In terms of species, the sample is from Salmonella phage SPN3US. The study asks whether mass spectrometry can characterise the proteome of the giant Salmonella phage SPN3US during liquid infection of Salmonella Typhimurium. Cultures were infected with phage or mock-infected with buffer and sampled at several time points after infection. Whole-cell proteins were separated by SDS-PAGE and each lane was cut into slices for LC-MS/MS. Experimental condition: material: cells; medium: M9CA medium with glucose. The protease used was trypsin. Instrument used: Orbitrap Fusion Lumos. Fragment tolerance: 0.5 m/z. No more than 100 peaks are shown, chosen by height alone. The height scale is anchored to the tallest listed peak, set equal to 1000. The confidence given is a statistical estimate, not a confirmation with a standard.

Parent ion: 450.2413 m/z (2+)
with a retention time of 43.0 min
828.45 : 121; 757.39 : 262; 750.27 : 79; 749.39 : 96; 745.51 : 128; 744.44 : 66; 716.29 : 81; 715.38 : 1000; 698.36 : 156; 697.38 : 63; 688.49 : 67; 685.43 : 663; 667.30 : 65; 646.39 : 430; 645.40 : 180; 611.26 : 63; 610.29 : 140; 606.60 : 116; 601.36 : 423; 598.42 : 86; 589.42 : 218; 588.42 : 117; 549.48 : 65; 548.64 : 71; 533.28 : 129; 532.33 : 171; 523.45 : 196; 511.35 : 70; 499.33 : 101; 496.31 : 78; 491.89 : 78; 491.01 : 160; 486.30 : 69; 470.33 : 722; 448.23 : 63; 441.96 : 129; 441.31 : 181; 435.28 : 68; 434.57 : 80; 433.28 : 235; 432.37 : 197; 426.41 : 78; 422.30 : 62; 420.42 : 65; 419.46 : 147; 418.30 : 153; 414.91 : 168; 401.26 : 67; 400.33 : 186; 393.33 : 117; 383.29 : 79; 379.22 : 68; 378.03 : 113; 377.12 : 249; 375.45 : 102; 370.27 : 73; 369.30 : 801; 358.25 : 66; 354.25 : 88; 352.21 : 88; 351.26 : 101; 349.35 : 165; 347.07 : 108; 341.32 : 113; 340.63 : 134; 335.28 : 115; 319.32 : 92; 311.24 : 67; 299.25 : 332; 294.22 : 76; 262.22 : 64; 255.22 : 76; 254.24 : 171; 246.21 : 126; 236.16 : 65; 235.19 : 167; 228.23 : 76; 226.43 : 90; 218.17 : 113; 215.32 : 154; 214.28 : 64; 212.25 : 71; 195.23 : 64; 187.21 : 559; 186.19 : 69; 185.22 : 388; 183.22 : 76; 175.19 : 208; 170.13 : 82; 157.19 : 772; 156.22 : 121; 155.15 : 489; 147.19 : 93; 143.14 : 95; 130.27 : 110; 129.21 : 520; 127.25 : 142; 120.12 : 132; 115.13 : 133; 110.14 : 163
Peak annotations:
mz,ion
157.19,a2 or y1-H2O
175.19,y1
185.22,b2
254.24,y2-H2O
299.25,b3
351.26,y3-H2O
358.25,y6^2
369.30,y3
370.27,y3 iso1
414.91,y7^2
441.31,precursor-H2O^2
470.33,y4
601.36,y5
698.36,y6-NH3
715.38,y6
716.29,y6 iso1
828.45,y7
Possible peptides:
1. ALNMTPPR 99%
Modified residues: none | Elemental formula: C38H66N12O11S | Error: -1.6 ppm